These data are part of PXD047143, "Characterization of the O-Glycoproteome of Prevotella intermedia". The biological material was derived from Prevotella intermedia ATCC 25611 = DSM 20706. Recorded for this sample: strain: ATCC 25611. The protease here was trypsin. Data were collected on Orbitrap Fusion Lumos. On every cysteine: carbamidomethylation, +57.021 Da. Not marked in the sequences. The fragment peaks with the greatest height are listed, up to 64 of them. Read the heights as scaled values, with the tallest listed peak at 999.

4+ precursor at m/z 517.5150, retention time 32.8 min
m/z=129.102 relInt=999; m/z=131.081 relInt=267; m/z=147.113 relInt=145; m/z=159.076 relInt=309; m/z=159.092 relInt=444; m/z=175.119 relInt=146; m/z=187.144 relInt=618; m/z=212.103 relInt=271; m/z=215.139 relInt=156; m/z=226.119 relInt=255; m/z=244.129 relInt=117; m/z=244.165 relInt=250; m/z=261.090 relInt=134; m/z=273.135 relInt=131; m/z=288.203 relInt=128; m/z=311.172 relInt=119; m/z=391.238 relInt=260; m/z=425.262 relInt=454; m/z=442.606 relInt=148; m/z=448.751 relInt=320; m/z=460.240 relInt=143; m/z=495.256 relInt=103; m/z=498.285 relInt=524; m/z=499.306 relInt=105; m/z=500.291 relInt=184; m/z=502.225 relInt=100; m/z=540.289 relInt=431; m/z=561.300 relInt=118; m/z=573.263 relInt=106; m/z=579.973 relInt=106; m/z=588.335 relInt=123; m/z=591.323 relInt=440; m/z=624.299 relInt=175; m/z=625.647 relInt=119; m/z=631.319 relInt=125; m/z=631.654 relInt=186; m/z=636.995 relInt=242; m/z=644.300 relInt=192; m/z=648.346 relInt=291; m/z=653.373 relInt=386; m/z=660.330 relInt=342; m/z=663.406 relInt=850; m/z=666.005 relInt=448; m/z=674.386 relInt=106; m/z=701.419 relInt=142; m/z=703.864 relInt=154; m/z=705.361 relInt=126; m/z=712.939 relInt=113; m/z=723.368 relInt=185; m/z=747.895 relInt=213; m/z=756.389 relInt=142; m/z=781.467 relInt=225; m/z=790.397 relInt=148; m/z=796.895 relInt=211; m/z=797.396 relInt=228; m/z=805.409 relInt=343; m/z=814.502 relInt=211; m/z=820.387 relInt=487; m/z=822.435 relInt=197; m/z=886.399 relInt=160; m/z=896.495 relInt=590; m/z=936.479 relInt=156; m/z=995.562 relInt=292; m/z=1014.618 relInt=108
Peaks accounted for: y7 896.495; y8^2 498.285; y3 425.262; y17^3 666.005; W immonium 159.092; y9^2 591.323; y4 540.289; y5 653.373; y13^2 805.409; y7^2 448.751; b2 159.076; y8 995.562; y10^2 648.346; a2 131.081; y6^2 391.238; y16^3 636.995; y13-NH3^2+i 797.396; y6 781.467; y12^2 747.895; y13-NH3^2 796.895; b7 644.300; b9 886.399; y11-NH3^2 703.864; y1 175.119; y2 288.203; int(KD) 244.129; y14^3 579.973; b6 573.263
Assignment: ASGNKDAQNWVDKIDHLR
Match probability: 99%
Chemical formula: C88H139N29O29
Intensity explained: 50%
Cleavages seen: 16 of 17
Apparently also in the isolation window: KVPTLTVIIKPTDK/3 at m/z 518.33, with y1 147.113; y4 460.240; y5 588.335; y6 701.419; y7 814.502; y9 1014.618